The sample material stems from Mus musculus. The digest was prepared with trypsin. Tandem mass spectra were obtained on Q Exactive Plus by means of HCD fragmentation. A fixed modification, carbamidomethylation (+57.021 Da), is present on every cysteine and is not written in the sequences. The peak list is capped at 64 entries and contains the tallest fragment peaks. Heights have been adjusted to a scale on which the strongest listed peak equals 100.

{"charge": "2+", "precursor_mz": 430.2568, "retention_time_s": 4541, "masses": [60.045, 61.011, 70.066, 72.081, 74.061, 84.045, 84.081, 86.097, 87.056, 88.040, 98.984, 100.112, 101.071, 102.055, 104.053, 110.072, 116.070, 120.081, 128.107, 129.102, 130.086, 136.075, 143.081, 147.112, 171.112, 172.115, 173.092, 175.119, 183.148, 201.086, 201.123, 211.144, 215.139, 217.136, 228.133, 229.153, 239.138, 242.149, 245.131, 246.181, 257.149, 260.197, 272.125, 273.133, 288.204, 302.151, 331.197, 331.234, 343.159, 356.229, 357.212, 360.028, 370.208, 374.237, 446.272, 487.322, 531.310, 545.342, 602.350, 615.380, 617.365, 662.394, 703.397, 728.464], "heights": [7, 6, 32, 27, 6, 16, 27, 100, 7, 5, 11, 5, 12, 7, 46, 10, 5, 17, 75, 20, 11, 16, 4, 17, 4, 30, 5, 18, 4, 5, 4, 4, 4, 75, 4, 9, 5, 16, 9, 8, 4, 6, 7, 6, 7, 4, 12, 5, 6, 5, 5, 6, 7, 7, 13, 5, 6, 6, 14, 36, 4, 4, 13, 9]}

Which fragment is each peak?
147.112 y_1; 246.181 y_2; 374.237 y_3; 487.322 y_4; 615.380 y_6; 728.464 y_7; 245.131 b_2; 302.151 b_3; 129.102 y_1-H2O; 130.086 y_1-NH3; 229.153 y_2-NH3; 356.229 y_3-H2O; 357.212 y_3-NH3; 217.136 a_2; 171.112 int(LG); 228.133 int(QV); 242.149 int(IQ); 370.208 int(GAIQ); 72.081 immonium V; 84.045 immonium Q-NH3; 84.081 immonium K-NH3; 86.097 immonium L/I; 101.071 immonium Q; 104.053 immonium M

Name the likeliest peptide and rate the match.
1. MLGAIQVK (prob. 99%)

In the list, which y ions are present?
y1, y2, y3, y4, y6 and y7.

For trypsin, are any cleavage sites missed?
No missed sites.